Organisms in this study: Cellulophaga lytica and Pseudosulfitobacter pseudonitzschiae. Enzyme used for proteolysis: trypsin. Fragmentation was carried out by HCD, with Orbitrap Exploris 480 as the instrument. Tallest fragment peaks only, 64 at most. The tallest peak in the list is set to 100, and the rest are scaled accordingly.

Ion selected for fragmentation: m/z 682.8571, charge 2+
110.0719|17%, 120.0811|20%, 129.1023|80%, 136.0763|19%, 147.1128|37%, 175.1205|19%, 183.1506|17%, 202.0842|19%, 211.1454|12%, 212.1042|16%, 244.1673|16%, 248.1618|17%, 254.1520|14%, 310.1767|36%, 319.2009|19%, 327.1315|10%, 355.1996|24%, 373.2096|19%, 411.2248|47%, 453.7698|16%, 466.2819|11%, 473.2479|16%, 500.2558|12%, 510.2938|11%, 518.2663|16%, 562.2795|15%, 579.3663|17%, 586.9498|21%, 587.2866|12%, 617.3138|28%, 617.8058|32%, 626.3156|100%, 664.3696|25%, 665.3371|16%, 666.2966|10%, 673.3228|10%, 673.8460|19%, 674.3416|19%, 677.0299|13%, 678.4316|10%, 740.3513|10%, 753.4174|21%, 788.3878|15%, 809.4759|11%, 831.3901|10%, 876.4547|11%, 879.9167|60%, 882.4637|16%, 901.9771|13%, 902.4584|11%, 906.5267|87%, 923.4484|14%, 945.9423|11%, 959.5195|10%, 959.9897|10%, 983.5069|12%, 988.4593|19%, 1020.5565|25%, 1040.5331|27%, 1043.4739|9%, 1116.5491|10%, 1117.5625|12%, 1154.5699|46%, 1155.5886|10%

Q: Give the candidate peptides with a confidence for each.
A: GGTENPMVLYKR
Match confidence: 0.99

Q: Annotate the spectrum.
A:
136.0763  Y immonium
175.1205  y(1)+
327.1315  b(4)-H2O+
453.7698  y(7)++
466.2819  y(3)+
579.3663  y(4)+
587.2866  b(11)-NH3++
617.3138  y(10)-NH3++
673.8460  parent-H2O++
674.3416  parent-NH3++
678.4316  y(5)+
809.4759  y(6)+
906.5267  y(7)+

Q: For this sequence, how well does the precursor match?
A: By calculation the m/z is 682.8532, which means an error of +5.7 ppm.